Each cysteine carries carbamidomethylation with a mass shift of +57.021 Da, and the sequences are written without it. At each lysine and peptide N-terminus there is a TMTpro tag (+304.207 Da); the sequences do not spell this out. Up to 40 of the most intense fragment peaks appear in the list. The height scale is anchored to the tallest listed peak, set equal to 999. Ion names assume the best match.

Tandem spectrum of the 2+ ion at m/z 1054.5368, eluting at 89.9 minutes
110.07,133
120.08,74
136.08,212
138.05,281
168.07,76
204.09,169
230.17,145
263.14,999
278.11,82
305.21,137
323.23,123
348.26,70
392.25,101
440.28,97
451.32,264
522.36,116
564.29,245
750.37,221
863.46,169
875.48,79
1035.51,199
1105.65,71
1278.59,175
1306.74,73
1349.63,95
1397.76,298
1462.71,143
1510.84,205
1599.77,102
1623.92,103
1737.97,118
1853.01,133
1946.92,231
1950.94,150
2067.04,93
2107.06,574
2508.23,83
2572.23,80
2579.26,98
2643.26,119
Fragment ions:
- b1+, 392.25
- intact tag, 305.21
Putative IDs:
1. SLGWVEMTEEELAPGR (prob. 60%)
2. SLSGTFM[+15.9949]SSMLTQIER (prob. 5%)
Precursor neutral mass: 2107.059 Da

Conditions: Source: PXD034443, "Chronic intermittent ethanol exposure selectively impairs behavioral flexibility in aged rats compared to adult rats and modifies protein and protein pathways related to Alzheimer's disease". Source species: Rattus norvegicus. Sample details: material: hippocampus; time: aged (70 weeks old at start); tmt mix: ethanol gavage and water gavage rats; fraction: 19. Enzyme: trypsin. Instrument | Q Exactive HF.